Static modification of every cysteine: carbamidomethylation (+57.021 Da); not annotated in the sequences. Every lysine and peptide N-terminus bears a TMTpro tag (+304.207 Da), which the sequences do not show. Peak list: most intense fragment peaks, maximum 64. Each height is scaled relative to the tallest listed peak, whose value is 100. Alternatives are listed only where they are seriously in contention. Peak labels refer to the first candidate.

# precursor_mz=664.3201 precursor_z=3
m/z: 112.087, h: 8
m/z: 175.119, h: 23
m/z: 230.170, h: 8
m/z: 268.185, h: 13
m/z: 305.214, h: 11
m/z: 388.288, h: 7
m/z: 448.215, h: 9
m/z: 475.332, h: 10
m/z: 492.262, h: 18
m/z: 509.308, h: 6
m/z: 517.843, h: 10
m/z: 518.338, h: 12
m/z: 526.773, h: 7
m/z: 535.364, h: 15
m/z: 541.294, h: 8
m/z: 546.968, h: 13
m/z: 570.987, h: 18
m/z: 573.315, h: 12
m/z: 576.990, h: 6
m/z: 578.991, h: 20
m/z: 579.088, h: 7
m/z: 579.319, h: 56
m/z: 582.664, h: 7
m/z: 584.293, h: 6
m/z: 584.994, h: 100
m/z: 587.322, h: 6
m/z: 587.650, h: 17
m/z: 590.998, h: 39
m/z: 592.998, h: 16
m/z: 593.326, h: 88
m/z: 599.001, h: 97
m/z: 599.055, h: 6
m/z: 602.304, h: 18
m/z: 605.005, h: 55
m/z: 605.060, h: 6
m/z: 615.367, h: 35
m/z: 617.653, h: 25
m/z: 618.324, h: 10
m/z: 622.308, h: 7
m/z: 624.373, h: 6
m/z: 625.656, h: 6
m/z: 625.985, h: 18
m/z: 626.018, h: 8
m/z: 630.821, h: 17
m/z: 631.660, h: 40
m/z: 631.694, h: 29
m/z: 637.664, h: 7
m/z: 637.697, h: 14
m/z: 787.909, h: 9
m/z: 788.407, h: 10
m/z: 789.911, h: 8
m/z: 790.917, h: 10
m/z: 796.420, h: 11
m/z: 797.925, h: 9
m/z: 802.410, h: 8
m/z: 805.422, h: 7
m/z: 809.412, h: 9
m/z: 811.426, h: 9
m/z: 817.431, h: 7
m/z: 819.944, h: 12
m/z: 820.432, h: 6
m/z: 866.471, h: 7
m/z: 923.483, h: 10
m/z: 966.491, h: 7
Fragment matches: y1 +R (175.119), y5 (602.304), y8^2+ +PQR (492.262), b2 +GR (518.338), y5-H2O (584.293), y8-NH3 (966.491), y9-H3PO4^2+ (526.773), parent-H3PO4^3+ (631.660), Imm-R-NH3 (112.087), intact tag (305.214)
Candidate peptides: {"GRS[Phospho]RS[Phospho]PQRPGWSR": "fairly confident, 90%"}
Monoisotopic mass: 1989.9372 Da | Backbone bonds with an ion: 4 of 12 | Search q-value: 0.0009 | Observed mass: 1989.938 Da | Order taken from the database: G1-R2, S3-S5, P6-R8, P9-S12

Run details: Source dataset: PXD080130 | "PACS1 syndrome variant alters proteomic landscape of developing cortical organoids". Source organism: Homo sapiens. The sample: material: cortical organoids. Digestion: trypsin. Setup: Orbitrap Fusion Lumos, HCD.